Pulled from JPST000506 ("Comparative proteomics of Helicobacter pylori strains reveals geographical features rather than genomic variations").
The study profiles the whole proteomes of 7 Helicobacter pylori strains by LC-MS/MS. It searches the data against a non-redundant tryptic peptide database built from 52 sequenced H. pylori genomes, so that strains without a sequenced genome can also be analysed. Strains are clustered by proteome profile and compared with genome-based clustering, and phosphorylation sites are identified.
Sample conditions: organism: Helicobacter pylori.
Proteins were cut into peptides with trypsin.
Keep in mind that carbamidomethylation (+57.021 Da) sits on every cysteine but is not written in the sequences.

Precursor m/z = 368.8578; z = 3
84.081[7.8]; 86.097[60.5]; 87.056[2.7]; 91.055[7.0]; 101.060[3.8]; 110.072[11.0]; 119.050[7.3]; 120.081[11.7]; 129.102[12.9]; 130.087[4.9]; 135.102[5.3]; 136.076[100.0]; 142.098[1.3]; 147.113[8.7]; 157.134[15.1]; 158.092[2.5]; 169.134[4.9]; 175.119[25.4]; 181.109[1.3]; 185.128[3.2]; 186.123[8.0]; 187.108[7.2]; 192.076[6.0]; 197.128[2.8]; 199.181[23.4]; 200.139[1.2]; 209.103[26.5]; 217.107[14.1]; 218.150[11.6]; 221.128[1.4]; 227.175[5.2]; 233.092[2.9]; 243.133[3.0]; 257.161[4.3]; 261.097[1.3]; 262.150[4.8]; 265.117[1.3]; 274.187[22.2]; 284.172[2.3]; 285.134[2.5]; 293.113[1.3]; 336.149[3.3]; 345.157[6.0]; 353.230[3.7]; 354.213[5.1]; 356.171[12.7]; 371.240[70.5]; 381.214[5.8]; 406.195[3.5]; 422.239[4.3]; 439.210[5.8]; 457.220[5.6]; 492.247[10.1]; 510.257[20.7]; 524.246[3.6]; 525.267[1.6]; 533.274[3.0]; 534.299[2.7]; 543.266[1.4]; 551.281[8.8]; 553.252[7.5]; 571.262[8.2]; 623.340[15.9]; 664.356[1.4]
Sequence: AHFTNYPVR
Match confidence: near certain, 99%
Share of listed intensity explained: 53%
Cleavages seen: 7 of 8
Source protein: Cell division protein FtsA (ftsA, A0AAE7TR08)
Location: 372-380
Observed mass: 1103.552 Da
Order taken from the database: A1-H2
Ions assigned:
84.081[7.8] ?; 86.097[60.5] ?; 87.056[2.7] imm(N); 91.055[7.0] ?; 101.060[3.8] ?; 110.072[11.0] imm(H); 119.050[7.3] ?; 120.081[11.7] imm(F); 129.102[12.9] ?; 130.087[4.9] ?; 135.102[5.3] ?; 136.076[100.0] imm(Y); 142.098[1.3] ?; 147.113[8.7] ?; 157.134[15.1] ?; 158.092[2.5] y1-NH3; 169.134[4.9] internal PV-CO; 175.119[25.4] y1; 181.109[1.3] a2; 185.128[3.2] ?; 186.123[8.0] y3^2+; 187.108[7.2] ?; 192.076[6.0] ?; 197.128[2.8] internal PV; 199.181[23.4] ?; 200.139[1.2] ?; 209.103[26.5] b2; 217.107[14.1] ?; 218.150[11.6] ?; 221.128[1.4] ?; 227.175[5.2] ?; 233.092[2.9] ?; 243.133[3.0] ?; 257.161[4.3] y2-NH3; 261.097[1.3] ?; 262.150[4.8] ?; 265.117[1.3] ?; 274.187[22.2] y2; 284.172[2.3] ?; 285.134[2.5] internal HF; 293.113[1.3] ?; 336.149[3.3] ?; 345.157[6.0] ?; 353.230[3.7] y3-H2O; 354.213[5.1] y3-NH3; 356.171[12.7] b3; 371.240[70.5] y3; 381.214[5.8] ?; 406.195[3.5] ?; 422.239[4.3] ?; 439.210[5.8] b4-H2O; 457.220[5.6] b4; 492.247[10.1] ?; 510.257[20.7] ?; 524.246[3.6] ?; 525.267[1.6] ?; 533.274[3.0] ?; 534.299[2.7] y4; 543.266[1.4] a5; 551.281[8.8] ?; 553.252[7.5] b5-H2O; 571.262[8.2] b5; 623.340[15.9] ?; 664.356[1.4] ?